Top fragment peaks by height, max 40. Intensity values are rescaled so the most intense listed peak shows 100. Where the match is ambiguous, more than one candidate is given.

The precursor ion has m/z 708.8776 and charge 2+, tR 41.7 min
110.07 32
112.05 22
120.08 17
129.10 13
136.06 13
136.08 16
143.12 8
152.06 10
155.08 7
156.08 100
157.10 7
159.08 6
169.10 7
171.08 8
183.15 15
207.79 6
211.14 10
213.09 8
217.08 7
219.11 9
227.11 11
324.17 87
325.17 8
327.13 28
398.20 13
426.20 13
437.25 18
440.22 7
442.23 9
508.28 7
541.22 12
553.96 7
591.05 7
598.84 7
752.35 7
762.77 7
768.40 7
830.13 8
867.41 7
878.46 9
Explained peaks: {"156.08": "y1 +H", "227.11": "y2 +A", "324.17": "y3 +P", "437.25": "y4 +L", "508.28": "y5 +A", "878.46": "y9", "211.14": "b2 +IP", "440.22": "b4 +DN", "183.15": "a2", "169.10": "int PA", "213.09": "int PD", "327.13": "int PDN", "426.20": "int PDNV", "541.22": "int PDNVD", "110.07": "immonium H"}
First choice: IPDNVDAALALPAH
Certainty: 99%
PTMs: none
Formula: C63H101N17O20
Mass error: -0.2 ppm
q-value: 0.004
From protein: Vitronectin (VTN, P04004)
Protein's organism: Homo sapiens
Neutral mass: 1415.741 Da
Residues the ladder does not order: I1-P2, D3-N4, D6-L9

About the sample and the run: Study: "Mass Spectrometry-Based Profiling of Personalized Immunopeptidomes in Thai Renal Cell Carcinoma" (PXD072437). The sample is from Homo sapiens. Measurement was carried out with no protease digestion. For these measurements the instrument was Q Exactive HF.